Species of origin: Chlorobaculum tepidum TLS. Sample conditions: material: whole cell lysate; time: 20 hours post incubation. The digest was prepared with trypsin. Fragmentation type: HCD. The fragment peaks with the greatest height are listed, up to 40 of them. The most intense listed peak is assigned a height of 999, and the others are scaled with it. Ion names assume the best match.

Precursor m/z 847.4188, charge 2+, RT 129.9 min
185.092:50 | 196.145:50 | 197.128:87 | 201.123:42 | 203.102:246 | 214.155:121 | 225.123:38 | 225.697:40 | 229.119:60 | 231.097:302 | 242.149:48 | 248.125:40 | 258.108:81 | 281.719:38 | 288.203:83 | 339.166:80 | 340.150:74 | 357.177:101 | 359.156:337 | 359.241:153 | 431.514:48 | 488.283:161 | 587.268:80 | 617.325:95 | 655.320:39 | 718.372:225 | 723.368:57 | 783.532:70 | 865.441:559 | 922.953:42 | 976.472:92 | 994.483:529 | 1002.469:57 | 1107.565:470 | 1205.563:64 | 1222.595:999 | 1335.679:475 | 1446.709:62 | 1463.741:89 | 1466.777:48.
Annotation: 201.123 is internal ID-CO, 203.102 is a2, 214.155 is internal QI-CO, 229.119 is internal ID, 231.097 is b2, 242.149 is internal QI, 258.108 is internal EQ, 288.203 is y2, 357.177 is internal QID, 359.156 is b3, 359.241 is y3, 488.283 is y4, 587.268 is b5, 617.325 is y5, 718.372 is y6, 723.368 is y12-H2O^2, 865.441 is y7, 994.483 is y8, 1107.565 is y9, 1205.563 is y10-NH3, 1222.595 is y10, 1335.679 is y11, 1446.709 is y12-NH3, 1463.741 is y12
Proposed peptide: TEQIDLEFTEEAIR, probability 99%
Modifications: none; Monoisotopic mass: 1692.8206 Da; Precursor mass error: +1.4 ppm; Bonds covered: 11 of 13; Protein: ATP-dependent protease ATPase subunit HslU (hslU, Q8KD63); Position in protein: 404-417; Neutral mass: 1692.823 Da; Residues the ladder does not order: T1-E2, I13-R14